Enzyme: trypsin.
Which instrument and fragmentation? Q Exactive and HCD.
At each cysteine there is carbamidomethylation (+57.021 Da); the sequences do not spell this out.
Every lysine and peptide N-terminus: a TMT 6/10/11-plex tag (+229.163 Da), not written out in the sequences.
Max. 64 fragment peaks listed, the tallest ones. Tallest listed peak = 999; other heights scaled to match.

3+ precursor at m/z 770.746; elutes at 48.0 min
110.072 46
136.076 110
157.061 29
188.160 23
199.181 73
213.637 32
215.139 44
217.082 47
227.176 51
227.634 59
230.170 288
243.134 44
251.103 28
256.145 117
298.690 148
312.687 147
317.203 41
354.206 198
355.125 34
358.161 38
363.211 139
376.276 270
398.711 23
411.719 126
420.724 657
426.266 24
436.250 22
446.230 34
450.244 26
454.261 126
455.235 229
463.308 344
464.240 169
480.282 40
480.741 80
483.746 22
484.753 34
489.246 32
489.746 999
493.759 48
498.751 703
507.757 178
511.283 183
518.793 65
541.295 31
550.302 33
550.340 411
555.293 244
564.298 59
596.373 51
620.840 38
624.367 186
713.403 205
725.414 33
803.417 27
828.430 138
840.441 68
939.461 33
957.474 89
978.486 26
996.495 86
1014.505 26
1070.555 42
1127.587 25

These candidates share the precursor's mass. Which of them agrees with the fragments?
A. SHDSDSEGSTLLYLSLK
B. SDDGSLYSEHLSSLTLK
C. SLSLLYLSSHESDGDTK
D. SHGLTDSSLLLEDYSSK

D, i.e. SHGLTDSSLLLEDYSSK.

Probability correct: 99%
Explained peaks: b_8-H2O^2 at 498.75, b_6^2 at 420.72, y_3 at 550.34, y_2 at 463.31, intact tag at 230.17, y_1 at 376.28, b_9-H2O^2 at 555.29, b_7-H2O^2 at 455.24, y_4 at 713.40, b_5-H2O^2 at 354.21, b_4 at 624.37, b_3 at 511.28, b_8^2 at 507.76, b_7^2 at 464.24, b_4^2 at 312.69, b_5^2 at 363.21, y_5 at 828.43, b_2 at 454.26, b_6-H2O^2 at 411.72, b_3^2 at 256.15, imm. Y at 136.08, y_6 at 957.47, b_8-H2O at 996.50, int(LL-CO) at 199.18, b_6 at 840.44, b_2^2 at 227.63, b_9^2 at 564.30, a_4 at 596.37, int(LL) at 227.18, int(TD) at 217.08, imm. H at 110.07, int(LT) at 215.14, int(LE) at 243.13, y_7 at 1070.56, b_1 at 317.20, b_10^2 at 620.84, int(LED) at 358.16, y_6-H2O at 939.46, b_5 at 725.41, int(YS) at 251.10, b_8 at 1014.51, b_9 at 1127.59, a_2 at 426.27, b_2-H2O at 436.25